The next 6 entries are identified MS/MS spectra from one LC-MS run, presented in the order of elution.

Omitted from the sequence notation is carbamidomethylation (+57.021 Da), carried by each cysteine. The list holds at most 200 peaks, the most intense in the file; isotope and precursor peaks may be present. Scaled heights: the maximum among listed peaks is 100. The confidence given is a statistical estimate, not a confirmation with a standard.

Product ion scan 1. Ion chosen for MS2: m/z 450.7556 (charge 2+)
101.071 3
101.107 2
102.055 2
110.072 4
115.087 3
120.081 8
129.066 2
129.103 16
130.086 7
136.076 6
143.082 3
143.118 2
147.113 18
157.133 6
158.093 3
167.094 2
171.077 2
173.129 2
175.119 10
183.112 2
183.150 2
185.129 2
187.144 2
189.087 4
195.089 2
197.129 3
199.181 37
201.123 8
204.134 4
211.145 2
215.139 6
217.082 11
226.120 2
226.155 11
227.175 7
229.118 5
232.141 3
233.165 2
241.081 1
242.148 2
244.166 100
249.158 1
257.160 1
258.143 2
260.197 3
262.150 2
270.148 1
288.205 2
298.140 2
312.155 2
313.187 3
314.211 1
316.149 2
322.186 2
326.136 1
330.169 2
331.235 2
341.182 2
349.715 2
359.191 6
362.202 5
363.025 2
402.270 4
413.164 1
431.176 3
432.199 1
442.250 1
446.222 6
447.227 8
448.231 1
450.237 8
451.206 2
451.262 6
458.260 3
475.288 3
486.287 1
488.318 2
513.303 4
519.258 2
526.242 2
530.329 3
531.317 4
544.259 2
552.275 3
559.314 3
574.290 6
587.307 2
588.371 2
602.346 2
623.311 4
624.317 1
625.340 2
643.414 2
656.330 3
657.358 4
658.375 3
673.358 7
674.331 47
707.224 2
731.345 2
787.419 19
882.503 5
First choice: ILSEVDPK
Conf.: 99%
Not ruled out: n/a
Elemental formula: C40H69N9O14 | Mass error: +0.3 ppm | Cleavages seen: 7 of 7 | Measured neutral mass: 899.497 Da
Annotated peaks: K immonium 101.107; E immonium 102.055; y1-H2O 129.103; y1-NH3 130.086; y1 147.113; int(LS-CO) 173.129; int(LS-H2O) 183.112; int(SE-CO) 189.087; a2 199.181; int(LS) 201.123; int(SE) 217.082; y2-H2O 226.155; b2 227.175; int(EV) 229.118; y2 244.166; int(SEV-H2O) 298.140; int(VDP) 312.155; b3 314.211; int(SEV) 316.149; y3-H2O 341.182; y3 359.191; int(SEVD) 431.176; prec-NH3(2+) 442.250; y4 458.260; y5 587.307; y6-H2O 656.330; y6 674.331; y7 787.419

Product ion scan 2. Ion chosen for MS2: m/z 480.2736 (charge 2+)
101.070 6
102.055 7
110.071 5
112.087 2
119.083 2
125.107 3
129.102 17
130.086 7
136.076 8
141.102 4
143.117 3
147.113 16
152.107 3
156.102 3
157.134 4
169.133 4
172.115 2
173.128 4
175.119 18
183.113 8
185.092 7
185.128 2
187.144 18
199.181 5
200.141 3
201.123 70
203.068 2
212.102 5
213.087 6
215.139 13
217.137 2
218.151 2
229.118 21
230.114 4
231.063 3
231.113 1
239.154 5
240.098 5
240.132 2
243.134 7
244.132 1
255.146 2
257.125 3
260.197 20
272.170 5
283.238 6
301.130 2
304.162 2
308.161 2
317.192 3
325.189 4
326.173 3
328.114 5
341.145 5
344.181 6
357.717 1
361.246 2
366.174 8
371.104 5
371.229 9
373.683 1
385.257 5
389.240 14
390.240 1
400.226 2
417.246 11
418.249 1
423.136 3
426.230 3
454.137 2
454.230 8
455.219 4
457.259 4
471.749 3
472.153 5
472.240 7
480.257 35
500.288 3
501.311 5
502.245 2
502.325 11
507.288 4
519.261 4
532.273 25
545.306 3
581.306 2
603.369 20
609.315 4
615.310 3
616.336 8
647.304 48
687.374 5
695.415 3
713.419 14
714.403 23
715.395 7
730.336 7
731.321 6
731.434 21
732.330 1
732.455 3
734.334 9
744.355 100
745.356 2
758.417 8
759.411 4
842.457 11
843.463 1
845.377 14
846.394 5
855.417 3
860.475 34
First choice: VEQTLELK
Conf.: 99%
Not ruled out: n/a
Elemental formula: C42H74N10O15 | Mass error: -0.9 ppm | Cleavages seen: 7 of 7 | Measured neutral mass: 958.533 Da
Annotated peaks: Q immonium 101.070; E immonium 102.055; y1-H2O 129.102; y1-NH3 130.086; y1 147.113; a2 201.123; b2 229.118; y2 260.197; int(TLE-H2O) 326.173; int(TLE) 344.181; y3-H2O 371.229; y3 389.240; y3+i 390.240; int(EQTL) 472.240; y4 502.325; y5 603.369; y6-H2O 713.419; y6-NH3 714.403; y6 731.434; y7-H2O 842.457; y7-H2O+i 843.463; y7 860.475
Probably co-isolated: LTPDDIER [z=2] - y1 175.119; b2 215.139; y2 304.162; y3 417.246; y4 532.273; y5 647.304; y6 744.355

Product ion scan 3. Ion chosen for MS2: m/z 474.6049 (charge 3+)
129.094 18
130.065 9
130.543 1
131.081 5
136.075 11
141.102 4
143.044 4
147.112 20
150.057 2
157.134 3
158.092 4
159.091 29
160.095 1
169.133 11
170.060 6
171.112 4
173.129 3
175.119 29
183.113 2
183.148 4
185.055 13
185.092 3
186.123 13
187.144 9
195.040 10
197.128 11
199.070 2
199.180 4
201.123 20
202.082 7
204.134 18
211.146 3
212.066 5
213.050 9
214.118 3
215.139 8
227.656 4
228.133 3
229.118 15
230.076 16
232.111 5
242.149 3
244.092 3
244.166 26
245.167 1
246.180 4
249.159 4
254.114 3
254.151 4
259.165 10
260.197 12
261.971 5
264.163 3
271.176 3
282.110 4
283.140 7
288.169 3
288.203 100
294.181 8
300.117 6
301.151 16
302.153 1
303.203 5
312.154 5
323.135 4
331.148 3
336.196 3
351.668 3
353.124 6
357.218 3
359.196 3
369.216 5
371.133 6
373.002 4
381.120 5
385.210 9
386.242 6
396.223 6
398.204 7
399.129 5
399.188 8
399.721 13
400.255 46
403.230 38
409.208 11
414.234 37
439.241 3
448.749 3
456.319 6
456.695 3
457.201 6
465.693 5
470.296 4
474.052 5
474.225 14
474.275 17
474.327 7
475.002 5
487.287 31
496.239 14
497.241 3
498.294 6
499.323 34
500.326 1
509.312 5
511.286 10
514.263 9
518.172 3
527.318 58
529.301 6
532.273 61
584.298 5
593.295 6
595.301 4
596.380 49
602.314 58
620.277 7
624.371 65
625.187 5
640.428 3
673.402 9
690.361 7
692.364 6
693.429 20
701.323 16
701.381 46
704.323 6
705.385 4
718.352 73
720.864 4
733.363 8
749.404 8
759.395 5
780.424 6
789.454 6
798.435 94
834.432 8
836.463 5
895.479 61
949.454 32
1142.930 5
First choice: GKDILPPVDSPVGK
Conf.: 99%
Not ruled out: n/a
Elemental formula: C64H108N16O20 | Mass error: +0.2 ppm | Cleavages seen: 12 of 13 | Measured neutral mass: 1420.793 Da
Annotated peaks: y1 147.112; b2 186.123; y2 204.134; int(PVG) 254.151; b5(2+) 264.163; int(DSP-H2O) 282.110; b3-H2O 283.140; int(PPV) 294.181; int(DSP) 300.117; b3 301.151; b3+i 302.153; y3 303.203; int(PVD) 312.154; a4 386.242; b4-H2O 396.223; int(PVDS) 399.188; y8(2+) 399.721; y4 400.255; int(PPVD) 409.208; b4 414.234; y9-H2O(2+) 439.241; int(KDIL) 470.296; y5 487.287; int(PPVDS) 496.239; int(PPVDS)+i 497.241; a5 499.323; a5+i 500.326; b5-H2O 509.312; b5 527.318; y6-H2O 584.298; int(PPVDSP) 593.295; a6 596.380; y6 602.314; b6 624.371; y7 701.381; y8-H2O 780.424; y8 798.435; y9 895.479

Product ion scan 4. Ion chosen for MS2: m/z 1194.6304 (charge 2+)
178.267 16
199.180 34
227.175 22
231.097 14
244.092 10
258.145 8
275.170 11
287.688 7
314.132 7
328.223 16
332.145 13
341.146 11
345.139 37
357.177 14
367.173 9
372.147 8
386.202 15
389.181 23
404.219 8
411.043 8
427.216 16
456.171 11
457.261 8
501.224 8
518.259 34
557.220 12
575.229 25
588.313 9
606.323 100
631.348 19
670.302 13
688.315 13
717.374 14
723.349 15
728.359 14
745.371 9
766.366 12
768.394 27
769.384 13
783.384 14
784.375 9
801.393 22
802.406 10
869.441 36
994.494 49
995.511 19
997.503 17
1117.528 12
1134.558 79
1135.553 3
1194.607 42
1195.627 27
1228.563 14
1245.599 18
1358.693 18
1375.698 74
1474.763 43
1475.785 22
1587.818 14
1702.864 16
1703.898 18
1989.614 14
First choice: IITETQDIVLQHQTHINEQK
Conf.: 99%
Not ruled out: n/a
Elemental formula: C103H170N30O35 | Mass error: +0.7 ppm | Cleavages seen: 14 of 19 | Measured neutral mass: 2387.246 Da
Annotated peaks: a2 199.180; b2 227.175; int(TE) 231.097; int(QD) 244.092; y2-NH3 258.145; y2 275.170; int(TET-H2O) 314.132; b3 328.223; int(TET) 332.145; int(TQD) 345.139; int(QDI) 357.177; int(HQT) 367.173; int(NEQ) 372.147; y3-H2O 386.202; b4 457.261; y4-NH3 501.224; y4 518.259; y5 631.348; y6 768.394; b7-H2O 783.384; b7-NH3 784.375; b7 801.393; b14-NH3(2+) 802.406; y7 869.441; y8 997.503; y9-NH3 1117.528; y9 1134.558; y9+i 1135.553; y10-NH3 1245.599; y11-NH3 1358.693; y11 1375.698; y12 1474.763; y14 1702.864

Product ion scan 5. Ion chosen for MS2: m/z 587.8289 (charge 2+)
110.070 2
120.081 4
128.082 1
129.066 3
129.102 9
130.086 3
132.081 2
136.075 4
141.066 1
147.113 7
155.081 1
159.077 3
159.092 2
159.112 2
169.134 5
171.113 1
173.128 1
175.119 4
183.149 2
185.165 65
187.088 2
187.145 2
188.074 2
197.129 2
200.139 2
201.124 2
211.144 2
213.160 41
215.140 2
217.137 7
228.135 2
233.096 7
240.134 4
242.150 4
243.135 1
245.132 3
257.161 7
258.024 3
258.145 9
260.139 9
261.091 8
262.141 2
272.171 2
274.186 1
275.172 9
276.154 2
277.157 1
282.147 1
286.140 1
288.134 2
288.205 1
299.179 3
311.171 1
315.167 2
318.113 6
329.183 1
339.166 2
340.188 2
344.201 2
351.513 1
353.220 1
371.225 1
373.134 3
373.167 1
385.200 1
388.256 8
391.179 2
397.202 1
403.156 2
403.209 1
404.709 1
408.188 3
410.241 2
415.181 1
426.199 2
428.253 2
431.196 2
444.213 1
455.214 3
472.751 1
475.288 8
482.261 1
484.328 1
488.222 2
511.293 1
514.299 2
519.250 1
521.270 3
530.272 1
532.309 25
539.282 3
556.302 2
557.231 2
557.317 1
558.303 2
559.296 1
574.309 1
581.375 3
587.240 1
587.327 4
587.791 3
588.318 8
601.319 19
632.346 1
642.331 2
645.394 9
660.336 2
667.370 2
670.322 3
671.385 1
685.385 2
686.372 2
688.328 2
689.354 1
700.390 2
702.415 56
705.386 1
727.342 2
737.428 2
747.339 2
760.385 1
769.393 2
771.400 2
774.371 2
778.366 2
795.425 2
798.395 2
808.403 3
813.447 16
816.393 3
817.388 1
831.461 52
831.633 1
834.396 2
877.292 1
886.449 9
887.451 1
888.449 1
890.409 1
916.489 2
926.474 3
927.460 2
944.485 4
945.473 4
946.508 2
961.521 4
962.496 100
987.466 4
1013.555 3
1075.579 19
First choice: VLMEGLGSLQK
Conf.: 99%
Not ruled out: n/a
Elemental formula: C51H91N13O16S | Mass error: +0.4 ppm | Cleavages seen: 10 of 10 | Measured neutral mass: 1173.643 Da
Annotated peaks: y1-H2O 129.102; y1-NH3 130.086; y1 147.113; int(GL) 171.113; int(SL-CO) 173.128; a2 185.165; int(SL) 201.124; b2 213.160; int(LM-CO) 217.137; int(GLG) 228.135; int(ME-CO) 233.096; int(LQ) 242.150; int(LM) 245.132; y2-H2O 257.161; y2-NH3 258.145; int(ME) 261.091; y2 275.172; int(SLQ-H2O) 311.171; int(GLGS) 315.167; int(MEG) 318.113; int(SLQ) 329.183; b3 344.201; y3-NH3 371.225; y3 388.256; int(LMEG) 431.196; y9-H2O(2+) 472.751; y4 475.288; y5-H2O 514.299; y5 532.309; y6 645.394; y7-NH3 685.385; y7 702.415; b8-H2O 769.393; y8-H2O 813.447; y8 831.461; y9-H2O 944.485; y9-NH3 945.473; y9 962.496; y10 1075.579

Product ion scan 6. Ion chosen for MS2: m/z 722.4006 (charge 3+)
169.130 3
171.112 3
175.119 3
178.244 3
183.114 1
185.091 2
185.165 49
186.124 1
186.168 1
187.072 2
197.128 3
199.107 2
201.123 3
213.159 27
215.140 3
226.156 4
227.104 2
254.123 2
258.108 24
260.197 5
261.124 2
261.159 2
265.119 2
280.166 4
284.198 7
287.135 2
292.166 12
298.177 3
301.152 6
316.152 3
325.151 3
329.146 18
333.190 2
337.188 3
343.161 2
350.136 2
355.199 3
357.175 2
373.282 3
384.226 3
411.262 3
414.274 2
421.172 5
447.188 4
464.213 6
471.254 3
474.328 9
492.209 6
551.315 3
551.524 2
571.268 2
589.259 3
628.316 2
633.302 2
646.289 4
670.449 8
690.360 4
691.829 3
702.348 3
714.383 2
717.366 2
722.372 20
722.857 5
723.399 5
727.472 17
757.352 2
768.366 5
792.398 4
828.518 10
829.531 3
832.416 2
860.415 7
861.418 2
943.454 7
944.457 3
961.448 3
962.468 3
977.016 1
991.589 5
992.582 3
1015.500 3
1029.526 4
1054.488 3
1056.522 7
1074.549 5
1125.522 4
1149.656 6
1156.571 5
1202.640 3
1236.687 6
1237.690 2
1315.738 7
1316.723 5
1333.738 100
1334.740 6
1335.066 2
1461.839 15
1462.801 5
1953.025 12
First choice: LVAADAYKPSGTYTGPVTLIK
Conf.: 99%
Not ruled out: n/a
Elemental formula: C100H161N23O30 | Mass error: +0.9 ppm | Cleavages seen: 13 of 20 | Measured neutral mass: 2164.180 Da
Annotated peaks: int(VA) 171.112; int(VT-H2O) 183.114; int(PS) 185.091; a2 185.165; a2+i 186.168; int(AD) 187.072; int(PV) 197.128; int(VT) 201.123; b2 213.159; int(TL) 215.140; int(KP) 226.156; int(AAD) 258.108; y2 260.197; int(TY) 265.119; int(PVT-H2O) 280.166; b3 284.198; int(YK) 292.166; int(PVT) 298.177; int(AADA) 329.146; int(PSGT) 343.161; int(DAY) 350.136; int(TGPV) 355.199; int(VAAD) 357.175; y3 373.282; int(PVTL) 411.262; int(ADAY) 421.172; y4 474.328; y6 670.449; y7 727.472; y8 828.518; y19(2+) 977.016; y9 991.589; y11 1149.656; y12 1236.687; y12+i 1237.690; y13-H2O 1315.738; y13-NH3 1316.723; y13 1333.738; y13+i 1334.740; y14 1461.839; y19 1953.025

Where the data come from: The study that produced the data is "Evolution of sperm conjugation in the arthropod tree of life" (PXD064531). The sample: organism: Cuerna striata; material: spermatostyles (pooled from several males); extract: SDS-PAGE gel slice, in-gel tryptic digest; fraction: gel slice 3. Protein cleavage by trypsin. Instrument = Orbitrap Fusion Lumos.